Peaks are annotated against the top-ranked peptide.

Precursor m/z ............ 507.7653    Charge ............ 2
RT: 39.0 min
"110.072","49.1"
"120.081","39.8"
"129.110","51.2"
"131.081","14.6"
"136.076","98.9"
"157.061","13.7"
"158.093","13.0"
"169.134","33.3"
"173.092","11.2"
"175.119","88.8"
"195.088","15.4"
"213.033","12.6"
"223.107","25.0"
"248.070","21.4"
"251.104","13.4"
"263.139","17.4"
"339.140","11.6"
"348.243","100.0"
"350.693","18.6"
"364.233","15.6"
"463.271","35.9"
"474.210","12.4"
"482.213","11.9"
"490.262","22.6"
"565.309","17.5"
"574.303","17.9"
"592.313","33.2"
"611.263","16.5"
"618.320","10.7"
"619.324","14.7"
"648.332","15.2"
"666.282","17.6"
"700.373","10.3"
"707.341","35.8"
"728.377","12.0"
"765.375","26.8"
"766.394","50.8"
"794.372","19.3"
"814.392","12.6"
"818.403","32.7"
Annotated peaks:
175.119 → y1
818.403 → y7
158.093 → y1-NH3
169.134 → a2
Peptide: PVTALDNER [very weak]
Observed mass: 1013.516 Da

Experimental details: The sample is from Homo sapiens. Postmortem brain regions affected in the limbic stage of Alzheimer's disease (Braak III-IV) were compared with control brains by global proteomics, acetylation stoichiometry and phosphoproteomics. The regions are total hippocampus, CA1, entorhinal cortex and perirhinal cortex. Only 7 runs are deposited here, all from Alzheimer's disease tissue, mostly phosphoproteome runs. Sample conditions: material: brain tissue, entorhinal cortex; clinical group: Alzheimer's disease (Braak stage III-IV); extract: NAS-d3 chemical acetylation, unenriched peptides (global proteome and acetylome). The digest was prepared with trypsin. Spectra from Q Exactive HF, fragmentation method HCD.